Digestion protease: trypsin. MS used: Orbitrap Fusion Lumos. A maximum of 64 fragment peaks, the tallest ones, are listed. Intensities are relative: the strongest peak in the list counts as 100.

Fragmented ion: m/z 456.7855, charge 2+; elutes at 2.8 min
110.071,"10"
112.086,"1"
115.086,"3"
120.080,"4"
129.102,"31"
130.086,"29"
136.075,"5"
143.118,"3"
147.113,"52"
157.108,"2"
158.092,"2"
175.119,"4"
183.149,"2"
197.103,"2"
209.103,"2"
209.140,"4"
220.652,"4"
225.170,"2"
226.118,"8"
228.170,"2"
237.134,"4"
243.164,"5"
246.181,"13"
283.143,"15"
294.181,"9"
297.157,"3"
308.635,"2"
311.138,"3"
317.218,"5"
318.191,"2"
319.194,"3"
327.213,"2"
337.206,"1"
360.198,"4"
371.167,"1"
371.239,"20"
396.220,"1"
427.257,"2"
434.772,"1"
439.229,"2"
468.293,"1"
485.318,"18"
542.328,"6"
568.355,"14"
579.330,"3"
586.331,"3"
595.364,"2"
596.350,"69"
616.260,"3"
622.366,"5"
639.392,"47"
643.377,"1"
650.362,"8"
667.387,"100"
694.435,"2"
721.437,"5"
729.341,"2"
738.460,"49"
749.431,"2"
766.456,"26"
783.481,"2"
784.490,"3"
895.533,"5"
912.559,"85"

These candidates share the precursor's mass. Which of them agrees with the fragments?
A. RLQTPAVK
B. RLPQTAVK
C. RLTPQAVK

(C)
The b and y ions that match come to 7 for A, 7 for B and 10 for C.

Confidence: 0.99
Fragment matches: 147.113 is y1, 246.181 is y2, 317.218 is y3, 542.328 is y5, 643.377 is y6, 371.239 is b3, 468.293 is b4, 596.350 is b5, 667.387 is b6, 766.456 is b7, 129.102 is y1-18, 130.086 is y1-17, 228.170 is y2-18, 579.330 is b5-17, 650.362 is b6-17, 749.431 is b7-17, 568.355 is a5, 639.392 is a6, 738.460 is a7, 912.559 is p, 226.118 is PQ internal, 297.157 is PQA internal, 396.220 is PQAV internal, 112.086 is R-17 immonium